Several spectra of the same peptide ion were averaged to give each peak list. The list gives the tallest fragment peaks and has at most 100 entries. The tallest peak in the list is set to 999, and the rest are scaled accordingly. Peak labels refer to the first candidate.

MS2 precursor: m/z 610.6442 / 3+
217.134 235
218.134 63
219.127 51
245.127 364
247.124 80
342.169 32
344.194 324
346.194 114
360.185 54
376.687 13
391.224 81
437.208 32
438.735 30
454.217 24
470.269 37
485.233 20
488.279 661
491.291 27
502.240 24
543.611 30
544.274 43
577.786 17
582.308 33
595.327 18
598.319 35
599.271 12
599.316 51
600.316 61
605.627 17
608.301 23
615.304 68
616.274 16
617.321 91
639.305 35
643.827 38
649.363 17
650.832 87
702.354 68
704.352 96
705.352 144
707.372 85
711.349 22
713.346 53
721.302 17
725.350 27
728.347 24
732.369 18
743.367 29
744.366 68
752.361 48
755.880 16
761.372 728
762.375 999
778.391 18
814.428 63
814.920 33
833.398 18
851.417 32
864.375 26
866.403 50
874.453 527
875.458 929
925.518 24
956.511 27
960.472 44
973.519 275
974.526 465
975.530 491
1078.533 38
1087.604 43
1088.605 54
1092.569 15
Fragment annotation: y4 (544.274) | y5 (615.304) | y6 (752.361) | y6++ (376.687) | y7 (866.403) | y9 (1092.569) | y10++ (582.308) | y11++ (650.832) | y12++ (707.372) | y14++ (814.428) | b8 (851.417) | b10 (1078.533) | b11++ (608.301) | b12++ (643.827) | b13++ (725.350) | y13-H2O++ (755.880) | b8-H2O (833.398) | y14++ M+1 (814.920)
Top hit: DSVDLHALLNHAYYAK
Certainty: good, 90%
Competing matches: -
Monoisotopic mass: 1828.9108 Da

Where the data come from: Organism: Zea mays. Fragmentation technique: CID.